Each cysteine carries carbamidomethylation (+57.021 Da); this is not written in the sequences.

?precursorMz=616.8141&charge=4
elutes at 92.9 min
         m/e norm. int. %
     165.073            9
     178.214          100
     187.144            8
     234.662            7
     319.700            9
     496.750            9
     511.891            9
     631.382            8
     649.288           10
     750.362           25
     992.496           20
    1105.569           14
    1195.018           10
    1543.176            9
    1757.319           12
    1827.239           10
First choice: QPPSDAALTMLSFIK[+114.0429]SNCTLR
Probability correct: 60%
Close rivals: another sequence or form [40%]
Marked peaks:
496.750	y7 2+
649.288	b7-H2O
750.362	y6
992.496	y7
1105.569	y8

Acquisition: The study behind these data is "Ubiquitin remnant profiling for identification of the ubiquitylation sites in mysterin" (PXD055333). Material from Homo sapiens was analysed. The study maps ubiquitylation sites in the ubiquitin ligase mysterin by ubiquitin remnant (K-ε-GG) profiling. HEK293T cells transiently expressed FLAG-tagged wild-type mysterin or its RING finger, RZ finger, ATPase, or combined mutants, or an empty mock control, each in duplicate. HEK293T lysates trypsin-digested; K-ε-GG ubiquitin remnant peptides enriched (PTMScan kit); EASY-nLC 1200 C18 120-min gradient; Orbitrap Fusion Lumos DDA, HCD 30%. Recorded for this sample: strain: HEK293T; material: cells; genotype: mysterin RING finger mutant (H4014N) overexpression; extract: K-ε-GG ubiquitin remnant peptide enrichment. The protease here was trypsin. For these measurements the instrument was Orbitrap Fusion Lumos and fragmentation was done by HCD.